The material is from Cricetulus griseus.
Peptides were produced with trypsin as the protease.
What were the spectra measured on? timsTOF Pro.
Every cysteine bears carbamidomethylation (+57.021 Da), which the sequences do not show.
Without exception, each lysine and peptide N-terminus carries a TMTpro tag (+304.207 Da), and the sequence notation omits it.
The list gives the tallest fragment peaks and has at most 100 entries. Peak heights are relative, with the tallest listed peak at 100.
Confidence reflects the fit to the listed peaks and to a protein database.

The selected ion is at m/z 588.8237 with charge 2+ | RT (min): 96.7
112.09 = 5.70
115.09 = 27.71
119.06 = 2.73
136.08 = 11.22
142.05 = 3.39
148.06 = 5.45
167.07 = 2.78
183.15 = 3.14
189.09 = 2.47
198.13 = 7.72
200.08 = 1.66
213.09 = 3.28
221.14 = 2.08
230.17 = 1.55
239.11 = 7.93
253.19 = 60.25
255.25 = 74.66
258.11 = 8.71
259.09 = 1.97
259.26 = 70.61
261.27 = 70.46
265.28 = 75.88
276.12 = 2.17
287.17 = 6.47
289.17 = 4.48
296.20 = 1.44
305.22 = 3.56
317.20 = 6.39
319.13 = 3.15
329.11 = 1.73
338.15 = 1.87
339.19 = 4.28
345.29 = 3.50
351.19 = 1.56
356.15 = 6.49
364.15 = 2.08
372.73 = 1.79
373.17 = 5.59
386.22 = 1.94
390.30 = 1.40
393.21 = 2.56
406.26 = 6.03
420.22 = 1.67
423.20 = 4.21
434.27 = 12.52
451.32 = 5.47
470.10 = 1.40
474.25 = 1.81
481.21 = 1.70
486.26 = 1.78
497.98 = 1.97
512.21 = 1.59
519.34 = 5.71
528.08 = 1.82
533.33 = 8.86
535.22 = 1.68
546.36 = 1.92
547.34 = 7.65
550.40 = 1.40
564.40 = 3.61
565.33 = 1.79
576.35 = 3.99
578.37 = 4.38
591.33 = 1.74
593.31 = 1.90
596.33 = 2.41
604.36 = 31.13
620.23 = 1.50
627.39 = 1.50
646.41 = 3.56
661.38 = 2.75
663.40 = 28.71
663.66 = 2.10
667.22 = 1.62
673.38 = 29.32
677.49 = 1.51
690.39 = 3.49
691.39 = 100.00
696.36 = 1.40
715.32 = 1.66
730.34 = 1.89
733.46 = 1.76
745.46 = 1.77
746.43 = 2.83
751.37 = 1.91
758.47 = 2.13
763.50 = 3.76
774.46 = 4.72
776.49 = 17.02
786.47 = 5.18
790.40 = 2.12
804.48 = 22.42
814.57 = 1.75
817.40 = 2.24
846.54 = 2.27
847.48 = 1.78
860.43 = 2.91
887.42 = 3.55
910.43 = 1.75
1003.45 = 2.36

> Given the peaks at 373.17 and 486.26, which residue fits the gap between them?
A residue mass of 113.08, that of leucine or isoleucine (L/I), matches the observed gap of 113.09.

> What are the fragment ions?
y2 +QE = 276.12, y3 +P = 373.17, y4 +L = 486.26, b2 +EL = 547.34, b3 +G = 604.36, b4 +S = 691.39, b5 +L = 804.48, y2-H2O = 258.11, y2-NH3 = 259.09, y3-NH3 = 356.15, b4-H2O = 673.38, b5-H2O = 786.47, a1 = 406.26, a2 = 519.34, a4 = 663.40, a5 = 776.49

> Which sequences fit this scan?
ELGSLPQE, fairly confident, 95%